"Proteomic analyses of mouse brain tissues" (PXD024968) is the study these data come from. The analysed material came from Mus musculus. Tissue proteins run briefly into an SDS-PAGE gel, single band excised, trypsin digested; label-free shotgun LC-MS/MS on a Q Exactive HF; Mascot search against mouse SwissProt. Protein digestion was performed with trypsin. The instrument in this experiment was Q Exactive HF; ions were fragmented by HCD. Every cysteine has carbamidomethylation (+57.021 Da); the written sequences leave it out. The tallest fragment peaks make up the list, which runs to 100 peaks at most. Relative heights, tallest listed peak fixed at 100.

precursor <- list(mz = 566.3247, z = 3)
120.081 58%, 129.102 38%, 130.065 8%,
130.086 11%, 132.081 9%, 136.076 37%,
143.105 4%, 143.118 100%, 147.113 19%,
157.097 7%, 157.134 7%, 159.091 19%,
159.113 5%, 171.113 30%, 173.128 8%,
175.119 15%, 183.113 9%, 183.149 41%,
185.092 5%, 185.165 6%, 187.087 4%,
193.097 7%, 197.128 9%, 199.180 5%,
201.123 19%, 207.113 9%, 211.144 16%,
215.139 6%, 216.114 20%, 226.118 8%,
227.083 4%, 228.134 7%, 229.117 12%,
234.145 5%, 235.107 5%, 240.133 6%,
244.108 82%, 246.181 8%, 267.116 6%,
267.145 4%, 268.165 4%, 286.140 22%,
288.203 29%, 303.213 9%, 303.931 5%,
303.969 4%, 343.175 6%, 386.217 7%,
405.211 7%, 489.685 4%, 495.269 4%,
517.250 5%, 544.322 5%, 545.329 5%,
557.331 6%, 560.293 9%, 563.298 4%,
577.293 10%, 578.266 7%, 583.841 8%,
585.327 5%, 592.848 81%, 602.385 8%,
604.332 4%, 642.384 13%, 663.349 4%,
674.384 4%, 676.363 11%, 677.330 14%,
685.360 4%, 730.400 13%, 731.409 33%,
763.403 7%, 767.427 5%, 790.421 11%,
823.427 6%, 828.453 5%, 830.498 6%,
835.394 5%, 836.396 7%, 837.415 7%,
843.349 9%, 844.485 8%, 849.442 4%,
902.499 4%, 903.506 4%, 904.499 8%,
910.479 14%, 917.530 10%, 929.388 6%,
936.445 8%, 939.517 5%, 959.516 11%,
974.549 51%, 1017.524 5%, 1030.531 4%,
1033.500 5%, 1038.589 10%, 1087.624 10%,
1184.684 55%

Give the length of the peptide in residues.
Its length is 16 residues.

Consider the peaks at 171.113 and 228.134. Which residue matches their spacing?
The observed gap, 57.021, agrees with the residue mass of glycine (G), 57.021.

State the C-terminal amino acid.
K = lysine.

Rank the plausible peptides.
GIGWVPIGSVEVEKVK
Estimated confidence: confident, 99%
Could also be: n/a

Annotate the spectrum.
147.113 y1 +K, 246.181 y2 +V, 602.385 y5 +VEK, 830.498 y7 +VE, 917.530 y8 +S, 974.549 y9 +G, 1087.624 y10 +I, 544.322 y10(2+), 1184.684 y11 +P, 592.848 y11(2+), 642.384 y12(2+) +V, 171.113 b2 +GI, 228.134 b3 +G, 129.102 y1-H2O, 130.086 y1-NH3, 583.841 y11-H2O(2+), 495.269 b5-H2O, 767.427 b15-NH3(2+), 143.118 a2, 268.165 PIG internal, 343.175 GWV internal, 159.091 W immonium

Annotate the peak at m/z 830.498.
The signal at m/z 830.498 corresponds to y7, namely the last 7 residues (VEVEKVK), charge 1+.

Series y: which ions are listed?
y1, y2, y5, y7, y8, y9, y10, y11 and y12.

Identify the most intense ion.
m/z 143.118 = a2; the first 2 residues (GI), charge 1+, minus CO.

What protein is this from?
Nebulin (Neb, A0A571BF58), residues 3874 to 3889.